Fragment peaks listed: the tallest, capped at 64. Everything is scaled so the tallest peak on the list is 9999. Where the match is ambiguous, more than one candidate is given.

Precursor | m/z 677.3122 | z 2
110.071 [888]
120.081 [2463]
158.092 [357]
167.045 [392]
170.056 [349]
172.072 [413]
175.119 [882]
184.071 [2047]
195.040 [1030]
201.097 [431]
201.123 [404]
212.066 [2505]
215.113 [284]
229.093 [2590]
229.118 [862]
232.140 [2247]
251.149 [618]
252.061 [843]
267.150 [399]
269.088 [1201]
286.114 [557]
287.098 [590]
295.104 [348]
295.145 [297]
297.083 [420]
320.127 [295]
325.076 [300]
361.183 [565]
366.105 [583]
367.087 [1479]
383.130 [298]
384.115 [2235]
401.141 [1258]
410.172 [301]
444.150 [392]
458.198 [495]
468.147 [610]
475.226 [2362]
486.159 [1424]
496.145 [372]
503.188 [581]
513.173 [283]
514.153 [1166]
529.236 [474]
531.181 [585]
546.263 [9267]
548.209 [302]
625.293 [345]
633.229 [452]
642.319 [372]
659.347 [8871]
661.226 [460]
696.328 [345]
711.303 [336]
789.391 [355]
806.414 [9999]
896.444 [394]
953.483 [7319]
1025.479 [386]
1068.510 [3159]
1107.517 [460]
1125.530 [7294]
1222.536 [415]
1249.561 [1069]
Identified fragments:
| m/z | ion |
|---|---|
| 175.119 | y1 |
| 232.140 | y2 |
| 361.183 | y3 |
| 475.226 | y4 |
| 546.263 | y5 |
| 659.347 | y6 |
| 806.414 | y7 |
| 953.483 | y8 |
| 1068.510 | y9 |
| 1125.530 | y10 |
| 229.093 | b2 |
| 286.114 | b3 |
| 401.141 | b4 |
| 548.209 | b5 |
| 158.092 | y1-NH3 |
| 215.113 | y2-NH3 |
| 458.198 | y4-NH3 |
| 529.236 | y5-NH3 |
| 642.319 | y6-NH3 |
| 789.391 | y7-NH3 |
| 1107.517 | y10-H2O |
| 1222.536 | y11-NH3 |
| 212.066 | b2-NH3 |
| 269.088 | b3-NH3 |
| 383.130 | b4-H2O |
| 384.115 | b4-NH3 |
| 531.181 | b5-NH3 |
| 201.097 | a2 |
| 172.072 | internal NG |
| 267.150 | internal FF-CO |
| 287.098 | internal NGD |
| 295.145 | internal FF |
| 410.172 | internal DFF |
| 120.081 | immonium F |
Shortlist:
1. NNGDFFIANEGR, 0.99
Elemental formula: C58H84N18O20 | Calculated monoisotopic mass: 1352.6109 Da | Intensity explained: 79% | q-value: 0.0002

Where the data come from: The digestion used trypsin. The measurements were made on Orbitrap Fusion Lumos.